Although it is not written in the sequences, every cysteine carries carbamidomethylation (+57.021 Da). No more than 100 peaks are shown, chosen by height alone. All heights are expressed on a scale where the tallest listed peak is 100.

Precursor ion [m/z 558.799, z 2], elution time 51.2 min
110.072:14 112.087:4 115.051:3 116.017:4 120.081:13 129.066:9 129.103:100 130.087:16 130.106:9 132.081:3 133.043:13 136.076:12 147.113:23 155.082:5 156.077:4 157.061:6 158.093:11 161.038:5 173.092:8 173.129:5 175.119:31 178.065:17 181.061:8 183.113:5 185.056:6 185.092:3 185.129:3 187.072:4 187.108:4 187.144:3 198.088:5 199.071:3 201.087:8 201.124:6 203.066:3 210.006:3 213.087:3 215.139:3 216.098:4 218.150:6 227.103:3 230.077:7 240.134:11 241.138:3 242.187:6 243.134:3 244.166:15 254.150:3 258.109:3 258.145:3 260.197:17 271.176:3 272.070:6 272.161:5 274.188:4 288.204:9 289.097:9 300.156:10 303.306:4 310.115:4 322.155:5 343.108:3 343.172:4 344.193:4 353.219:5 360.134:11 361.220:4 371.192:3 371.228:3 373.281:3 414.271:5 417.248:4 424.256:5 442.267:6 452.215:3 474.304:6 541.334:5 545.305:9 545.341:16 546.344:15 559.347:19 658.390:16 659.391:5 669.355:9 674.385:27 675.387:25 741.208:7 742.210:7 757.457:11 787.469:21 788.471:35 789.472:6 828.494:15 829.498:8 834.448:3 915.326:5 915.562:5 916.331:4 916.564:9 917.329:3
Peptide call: CQAVIQELR
ID confidence: very high, 99%
PTMs: only the fixed ones; Matched intensity: 19%; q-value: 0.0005; Protein match: Cx9C motif-containing protein 4 (Cmc4, Q61908); Measured neutral mass: 1115.583 Da; Residues the ladder does not order: C1-Q2
Interpreted peaks:
112.087: immonium R-NH3
133.043: a1
158.093: y1-NH3
175.119: y1
271.176: y2-NH3
272.070: b2-NH3
288.204: y2
289.097: b2
343.108: b3-NH3
360.134: b3
417.248: y3
545.305: y4
658.390: y5
659.391: y5+i
757.457: y6
828.494: y7
829.498: y7+i

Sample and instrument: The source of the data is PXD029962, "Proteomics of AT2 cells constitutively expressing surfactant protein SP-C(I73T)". The material is from Mus musculus. Sample conditions: strain: C57BL/6J; material: isolated lung alveolar type 2 cells; genotype: Sftpc I73T knock-in (I73T/CreERT). The protease used was trypsin. Recorded with HCD fragmentation (instrument: Q Exactive HF).